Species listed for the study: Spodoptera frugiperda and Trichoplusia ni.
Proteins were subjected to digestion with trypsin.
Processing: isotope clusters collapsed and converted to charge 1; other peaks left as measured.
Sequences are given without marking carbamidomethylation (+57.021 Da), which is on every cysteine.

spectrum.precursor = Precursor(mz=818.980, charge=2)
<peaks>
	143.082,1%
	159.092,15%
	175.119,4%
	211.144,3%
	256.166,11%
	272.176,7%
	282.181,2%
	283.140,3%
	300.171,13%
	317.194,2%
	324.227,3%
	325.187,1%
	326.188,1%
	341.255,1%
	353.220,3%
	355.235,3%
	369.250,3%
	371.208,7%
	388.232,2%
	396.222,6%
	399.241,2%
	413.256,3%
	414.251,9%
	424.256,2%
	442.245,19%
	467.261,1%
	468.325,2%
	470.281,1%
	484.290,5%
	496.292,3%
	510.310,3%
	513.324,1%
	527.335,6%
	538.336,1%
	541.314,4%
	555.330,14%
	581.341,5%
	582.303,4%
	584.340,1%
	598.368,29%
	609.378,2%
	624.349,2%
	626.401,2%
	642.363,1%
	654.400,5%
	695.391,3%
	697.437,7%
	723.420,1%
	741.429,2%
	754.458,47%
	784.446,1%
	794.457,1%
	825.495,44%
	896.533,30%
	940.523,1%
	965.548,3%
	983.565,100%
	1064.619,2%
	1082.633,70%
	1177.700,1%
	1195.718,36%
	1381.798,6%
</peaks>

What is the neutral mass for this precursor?
Computed: 1635.945 Da. Method: (m/z − 1.00728) × 2.

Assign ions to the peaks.
175.119: y(1) | 317.194: y(3) | 388.232: y(4) | 598.368: y(6) | 697.437: y(7) | 754.458: y(8) | 825.495: y(9) | 413.256: y(9)++ | 896.533: y(10) | 983.565: y(11) | 1082.633: y(12) | 1195.718: y(13) | 1381.798: y(14) | 143.082: b(2) | 256.166: b(3) | 442.245: b(4) | 555.330: b(5) | 654.400: b(6) | 741.429: b(7) | 940.523: b(10) | 371.208: y(4)-NH3 | 484.290: y(5)-NH3 | 581.341: y(6)-NH3 | 965.548: y(11)-H2O | 1064.619: y(12)-H2O | 1177.700: y(13)-H2O | 723.420: b(7)-H2O | 794.457: b(8)-H2O | 414.251: a(4) | 527.335: a(5) | 626.401: a(6) | 211.144: int PL | 272.176: int LW-CO | 282.181: int PLA | 300.171: int LW | 325.187: int AGVP | 353.220: int PLAA | 399.241: int WLV | 424.256: int PLAAA | 159.092: W immonium

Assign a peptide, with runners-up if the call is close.
AALWLVSAAGVPLAAAR [confident]

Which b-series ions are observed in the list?
b2, b3, b4, b5, b6, b7 and b10.